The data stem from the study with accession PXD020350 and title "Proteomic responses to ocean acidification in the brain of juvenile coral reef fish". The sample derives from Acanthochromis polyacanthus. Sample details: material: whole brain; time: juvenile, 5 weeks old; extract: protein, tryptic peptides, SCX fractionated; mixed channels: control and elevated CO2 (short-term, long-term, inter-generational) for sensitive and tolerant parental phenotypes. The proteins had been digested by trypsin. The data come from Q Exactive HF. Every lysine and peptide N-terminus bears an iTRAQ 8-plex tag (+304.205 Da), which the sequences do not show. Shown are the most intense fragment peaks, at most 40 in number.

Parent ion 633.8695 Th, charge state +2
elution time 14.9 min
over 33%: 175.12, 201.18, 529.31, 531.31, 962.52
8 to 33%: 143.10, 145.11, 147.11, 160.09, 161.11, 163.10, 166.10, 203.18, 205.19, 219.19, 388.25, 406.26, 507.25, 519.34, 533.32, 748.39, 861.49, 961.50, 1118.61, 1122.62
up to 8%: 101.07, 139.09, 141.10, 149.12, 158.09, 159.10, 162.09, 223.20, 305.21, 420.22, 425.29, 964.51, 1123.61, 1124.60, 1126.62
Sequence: TLLQSSASR
Confidence in the match: secure
PTMs: only the fixed ones | Monoisotopic mass: 1265.7246 Da | Taxon: Acanthochromis polyacanthus | Precursor neutral mass: 1265.724 Da | Stretches of unproven order: L3-Q4, S6-S8
Annotated peaks:
- 175.12: y1+
- 861.49: y8+
- 748.39: y7+
- 406.26: b1+
- 519.34: b2+
- 507.25: y5+
- 158.09: y1-NH3+
- 420.22: y4+
- 101.07: immonium Q